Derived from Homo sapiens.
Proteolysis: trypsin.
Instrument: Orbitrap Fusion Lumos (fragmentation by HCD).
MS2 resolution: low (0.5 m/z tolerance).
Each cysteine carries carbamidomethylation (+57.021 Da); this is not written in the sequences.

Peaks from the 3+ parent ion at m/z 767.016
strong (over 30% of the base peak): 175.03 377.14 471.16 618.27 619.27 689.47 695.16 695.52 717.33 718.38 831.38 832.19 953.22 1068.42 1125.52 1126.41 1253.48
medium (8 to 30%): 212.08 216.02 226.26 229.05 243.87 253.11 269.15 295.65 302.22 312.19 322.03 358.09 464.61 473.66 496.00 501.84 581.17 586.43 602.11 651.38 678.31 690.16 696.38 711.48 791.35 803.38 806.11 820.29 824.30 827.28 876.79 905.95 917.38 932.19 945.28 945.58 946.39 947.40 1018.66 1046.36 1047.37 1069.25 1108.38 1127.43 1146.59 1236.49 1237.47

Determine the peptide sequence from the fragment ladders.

The precursor is at m/z 767.016, its charge is 3+, and its neutral mass is 2298.026 Da.

The y-ion series, read from the C-terminus, with a start of 19.018 (water plus a proton):
y1 175.03: +156.01 = R
y3 377.14: +202.11 = a gap that fits A + M, or D + S, or T + T (order open)
y5 581.17: +204.03 = a gap that fits F + G, or G + M(+15.99) (order open)
y6 695.16: +113.99 = N
y7 824.30: +129.14 = E
y8 953.22: +128.92 = E
y9 1068.42: +115.20 = D
y10 1125.52: +57.10 = G
y11 1253.48: +127.96 = K/Q
From the last y ion up to MH+: 1045.55 = a gap, not read here

b ladder from the N-terminus, baseline proton = 1.007:
b 471.16: +470.15 = a gap, not read here
b 618.27: +147.11 = F
b 717.33: +99.06 = V
b 831.38: +114.05 = N
b 945.28: +113.90 = N
b 1046.36: +101.08 = T

The steps fix {470.15}FVNNT(K/Q)GDEEN{204.03}{202.11}R, where a mass stands for residues that they leave open.

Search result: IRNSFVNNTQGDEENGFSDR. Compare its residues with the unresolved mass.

Gap 470.15 -> IRNS (470.260)
Gap 204.03 -> GF (204.090)
Gap 202.11 -> SD (202.059)
Total: 2298.026 Da calculated, 2298.026 Da from the precursor.

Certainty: near certain
Fragment matches: 175.03 is y1; 253.11 is b2-NH3; 377.14 is y3; 471.16 is b4; 473.66 is b8^2; 581.17 is y5; 618.27 is b5; 695.16 is y6; 717.33 is b6; 824.30 is y7; 831.38 is b7; 905.95 is y16-H2O^2; 917.38 is a8; 945.28 is b8; 953.22 is y8; 1046.36 is b9; 1047.37 is b9 13C; 1068.42 is y9; 1069.25 is y9 13C; 1108.38 is y10-NH3; 1125.52 is y10; 1253.48 is y11